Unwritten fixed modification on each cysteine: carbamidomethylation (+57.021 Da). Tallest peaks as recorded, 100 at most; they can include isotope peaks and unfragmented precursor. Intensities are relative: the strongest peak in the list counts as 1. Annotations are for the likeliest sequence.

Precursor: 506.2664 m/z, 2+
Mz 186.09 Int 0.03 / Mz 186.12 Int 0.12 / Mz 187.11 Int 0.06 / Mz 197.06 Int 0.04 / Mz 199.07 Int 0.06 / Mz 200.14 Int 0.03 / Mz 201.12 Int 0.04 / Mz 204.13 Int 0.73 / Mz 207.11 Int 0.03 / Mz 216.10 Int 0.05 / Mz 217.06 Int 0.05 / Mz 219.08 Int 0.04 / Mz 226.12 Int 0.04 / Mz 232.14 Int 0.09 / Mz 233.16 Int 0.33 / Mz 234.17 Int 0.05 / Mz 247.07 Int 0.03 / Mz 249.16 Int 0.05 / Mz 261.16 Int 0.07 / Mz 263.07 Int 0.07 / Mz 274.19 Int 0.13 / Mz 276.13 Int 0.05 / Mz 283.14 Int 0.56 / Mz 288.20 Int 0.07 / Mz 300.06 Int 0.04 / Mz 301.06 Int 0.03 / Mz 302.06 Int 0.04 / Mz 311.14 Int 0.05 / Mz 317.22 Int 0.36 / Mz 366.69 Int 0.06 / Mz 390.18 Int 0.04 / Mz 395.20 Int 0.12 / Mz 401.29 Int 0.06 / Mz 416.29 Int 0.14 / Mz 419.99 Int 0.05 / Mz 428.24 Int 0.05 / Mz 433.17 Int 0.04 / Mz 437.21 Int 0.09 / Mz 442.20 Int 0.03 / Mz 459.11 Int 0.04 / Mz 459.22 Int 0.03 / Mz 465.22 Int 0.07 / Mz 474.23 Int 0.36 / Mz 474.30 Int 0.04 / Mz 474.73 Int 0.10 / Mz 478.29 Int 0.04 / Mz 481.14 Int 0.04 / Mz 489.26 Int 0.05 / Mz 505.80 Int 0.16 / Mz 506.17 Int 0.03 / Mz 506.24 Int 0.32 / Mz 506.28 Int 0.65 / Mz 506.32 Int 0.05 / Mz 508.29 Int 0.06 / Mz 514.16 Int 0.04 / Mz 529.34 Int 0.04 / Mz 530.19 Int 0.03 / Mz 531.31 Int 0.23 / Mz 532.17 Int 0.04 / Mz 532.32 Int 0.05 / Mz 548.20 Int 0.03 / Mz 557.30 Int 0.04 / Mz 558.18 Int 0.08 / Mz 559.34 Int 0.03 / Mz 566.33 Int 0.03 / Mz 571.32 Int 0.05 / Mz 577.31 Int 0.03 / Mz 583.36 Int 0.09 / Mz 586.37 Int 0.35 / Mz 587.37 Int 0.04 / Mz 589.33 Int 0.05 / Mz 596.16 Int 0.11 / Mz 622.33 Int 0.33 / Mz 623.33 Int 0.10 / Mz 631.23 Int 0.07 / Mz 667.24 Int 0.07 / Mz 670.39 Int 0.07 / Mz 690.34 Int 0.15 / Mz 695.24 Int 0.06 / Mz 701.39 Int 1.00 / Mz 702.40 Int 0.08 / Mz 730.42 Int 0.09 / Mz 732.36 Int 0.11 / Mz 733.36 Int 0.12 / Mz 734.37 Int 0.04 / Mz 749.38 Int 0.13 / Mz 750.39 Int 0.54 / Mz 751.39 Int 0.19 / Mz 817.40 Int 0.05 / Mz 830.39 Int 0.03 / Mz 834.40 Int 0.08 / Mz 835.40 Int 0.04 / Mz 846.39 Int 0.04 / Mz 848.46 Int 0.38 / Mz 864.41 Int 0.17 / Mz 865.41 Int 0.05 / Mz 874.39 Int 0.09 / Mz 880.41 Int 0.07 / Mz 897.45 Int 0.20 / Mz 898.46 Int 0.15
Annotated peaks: y2 +LR = 288.20 | y3 +I = 401.29 | y4 +Q = 529.34 | y5 +G = 586.37 | y6 +D = 701.39 | y7 +F = 848.46 | b2 +YF = 311.14 | a2 = 283.14 | y5 M+1 = 587.37 | y6 M+1 = 702.40
Best hit: YFDGQILR
Est. probability: 99%
Modifications: none
Formula: C47H70N12O13
Calculated monoisotopic mass: 1010.5185 Da
Precursor mass error: -0.3 ppm
Backbone bonds with an ion: 6 of 7
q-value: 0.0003
Source protein: Mitochondrial protein (CTHT_0016250, G0S276)
Residues: 144-151
Measured neutral mass: 1010.518 Da
Order taken from the database: L7-R8

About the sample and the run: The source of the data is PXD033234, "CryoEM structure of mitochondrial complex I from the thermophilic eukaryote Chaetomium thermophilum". Sample species: Thermochaetoides thermophila. Experimental condition: material: purified mitochondrial complex I. Proteins were subjected to digestion with trypsin. Run on Orbitrap Fusion Lumos, fragmented with HCD.